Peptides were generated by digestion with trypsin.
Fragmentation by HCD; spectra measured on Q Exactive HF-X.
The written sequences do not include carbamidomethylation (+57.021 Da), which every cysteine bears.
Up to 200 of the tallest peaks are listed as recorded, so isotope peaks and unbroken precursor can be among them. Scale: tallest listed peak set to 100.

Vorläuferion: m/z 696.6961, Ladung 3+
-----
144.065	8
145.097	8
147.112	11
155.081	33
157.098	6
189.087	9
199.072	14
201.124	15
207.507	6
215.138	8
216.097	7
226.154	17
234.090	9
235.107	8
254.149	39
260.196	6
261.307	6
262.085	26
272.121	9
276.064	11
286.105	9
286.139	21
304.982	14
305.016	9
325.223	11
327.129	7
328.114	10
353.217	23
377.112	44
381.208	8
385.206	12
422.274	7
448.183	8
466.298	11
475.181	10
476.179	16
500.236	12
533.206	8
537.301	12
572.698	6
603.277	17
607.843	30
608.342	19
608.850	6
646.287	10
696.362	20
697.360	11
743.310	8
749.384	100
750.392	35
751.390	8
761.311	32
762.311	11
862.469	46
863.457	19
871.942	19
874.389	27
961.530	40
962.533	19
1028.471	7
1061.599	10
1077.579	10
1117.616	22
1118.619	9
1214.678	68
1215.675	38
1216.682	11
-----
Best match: TCDVGLDIPGVVLPDDFKK
Estimated probability: 99%
Modified residues: only the fixed ones; Chemical formula: C93H150N22O30S; Mass error: +2.7 ppm; Intensity explained: 75%; Bonds covered: 15 of 18; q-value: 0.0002
Interpreted peaks:
m/z 147.112: y1
m/z 422.274: y3
m/z 537.301: y4
m/z 749.384: y6
m/z 862.469: y7
m/z 961.530: y8
m/z 1117.616: y10
m/z 1214.678: y11
m/z 607.843: y11²⁺
m/z 262.085: b2
m/z 377.112: b3
m/z 476.179: b4
m/z 533.206: b5
m/z 646.287: b6
m/z 761.311: b7
m/z 874.389: b8
m/z 1028.471: b10
m/z 743.310: b7-H2O
m/z 234.090: a2
m/z 448.183: a4
m/z 155.081: internal PG
m/z 157.098: internal VG
m/z 254.149: internal PGV
m/z 272.121: internal DVG
m/z 276.064: internal CD
m/z 286.139: internal GLD
m/z 328.114: internal PDD
m/z 353.217: internal PGVV
m/z 385.206: internal DVGL
m/z 475.181: internal PDDF
m/z 603.277: internal PDDFK
m/z 608.342: y11²⁺ 13C
m/z 750.392: y6 13C
m/z 751.390: y6 13C2
m/z 762.311: b7 13C
m/z 962.533: y8 13C
m/z 1118.619: y10 13C
m/z 1215.675: y11 13C
m/z 1216.682: y11 13C2